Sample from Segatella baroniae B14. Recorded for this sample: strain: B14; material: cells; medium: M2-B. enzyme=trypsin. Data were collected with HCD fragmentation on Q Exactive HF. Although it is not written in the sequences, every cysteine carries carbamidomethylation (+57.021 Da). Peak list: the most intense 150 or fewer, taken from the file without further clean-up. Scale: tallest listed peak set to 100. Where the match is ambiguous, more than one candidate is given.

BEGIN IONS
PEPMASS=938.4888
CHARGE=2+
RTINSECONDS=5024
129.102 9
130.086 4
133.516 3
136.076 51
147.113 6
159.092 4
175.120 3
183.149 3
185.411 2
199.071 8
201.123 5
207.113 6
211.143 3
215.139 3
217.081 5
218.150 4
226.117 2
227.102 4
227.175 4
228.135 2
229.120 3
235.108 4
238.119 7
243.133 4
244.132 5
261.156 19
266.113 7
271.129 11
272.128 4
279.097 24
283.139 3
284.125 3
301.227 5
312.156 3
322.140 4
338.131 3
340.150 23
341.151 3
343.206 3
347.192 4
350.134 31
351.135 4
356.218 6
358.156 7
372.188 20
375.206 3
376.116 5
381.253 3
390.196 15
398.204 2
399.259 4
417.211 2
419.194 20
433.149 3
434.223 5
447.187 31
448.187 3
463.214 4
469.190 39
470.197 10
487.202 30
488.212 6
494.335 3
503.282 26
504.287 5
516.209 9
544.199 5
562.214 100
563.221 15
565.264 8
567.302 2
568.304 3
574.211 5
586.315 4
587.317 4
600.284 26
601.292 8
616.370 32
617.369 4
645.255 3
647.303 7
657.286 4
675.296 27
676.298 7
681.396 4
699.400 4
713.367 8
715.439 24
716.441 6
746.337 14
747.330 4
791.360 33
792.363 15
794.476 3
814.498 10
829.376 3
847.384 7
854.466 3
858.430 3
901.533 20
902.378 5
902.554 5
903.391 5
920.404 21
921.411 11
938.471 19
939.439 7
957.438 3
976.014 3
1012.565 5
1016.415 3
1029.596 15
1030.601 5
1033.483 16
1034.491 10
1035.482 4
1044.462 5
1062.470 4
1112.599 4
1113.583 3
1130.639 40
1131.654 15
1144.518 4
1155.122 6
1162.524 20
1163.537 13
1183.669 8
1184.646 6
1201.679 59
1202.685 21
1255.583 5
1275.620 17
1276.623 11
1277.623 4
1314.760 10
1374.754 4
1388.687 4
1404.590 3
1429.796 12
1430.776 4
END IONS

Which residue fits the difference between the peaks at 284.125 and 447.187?
The step is 163.062; tyrosine (Y) has residue mass 163.063 and matches it.

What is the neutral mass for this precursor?
1874.963 Da [(m/z − 1.00728) × 2].

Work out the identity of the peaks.
147.113 (y1), 261.156 (y2), 390.196 (y3), 503.282 (y4), 616.370 (y5), 715.439 (y6), 814.498 (y7), 901.533 (y8), 1029.596 (y9), 1130.639 (y10), 1201.679 (y11), 1314.760 (y12), 1429.796 (y13), 284.125 (b3), 447.187 (b4), 562.214 (b5), 675.296 (b6), 746.337 (b7), 847.384 (b8), 1062.470 (b10), 129.102 (y1-H2O), 130.086 (y1-NH3), 244.132 (y2-NH3), 372.188 (y3-H2O), 1012.565 (y9-NH3), 1183.669 (y11-H2O), 1184.646 (y11-NH3), 266.113 (b3-H2O), 544.199 (b5-H2O), 657.286 (b6-H2O), 829.376 (b8-H2O), 957.438 (b9-H2O), 1044.462 (b10-H2O), 1144.518 (b11-NH3), 419.194 (a4), 647.303 (a6), 201.123 (int(DI-CO)), 207.113 (int(AY-CO)), 215.139 (int(LE-CO)), 227.175 (int(LL)), 229.120 (int(DI)), 235.108 (int(AY)), 243.133 (int(LE)), 279.097 (int(YD)), 350.134 (int(AYD)), 356.218 (int(LLE)), 399.259 (int(SVVL)), 136.076 (immonium Y), 351.135 (int(AYD) isotope), 448.187 (b4 isotope), 504.287 (y4 isotope), 563.221 (b5 isotope), 617.369 (y5 isotope), 676.298 (b6 isotope), 716.441 (y6 isotope), 1030.601 (y9 isotope), 1202.685 (y11 isotope)

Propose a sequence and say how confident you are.
[Gln->pyro-Glu]-QTAYDIATQSVVLLENK - firm

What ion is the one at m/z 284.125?
The peak at m/z 284.125 is assigned to b3, which represents the first 3 residues (QTA), charge 1+.

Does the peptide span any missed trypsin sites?
No missed sites.

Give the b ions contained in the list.
b3, b4, b5, b6, b7, b8 and b10.

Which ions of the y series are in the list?
y1, y2, y3, y4, y5, y6, y7, y8, y9, y10, y11, y12 and y13.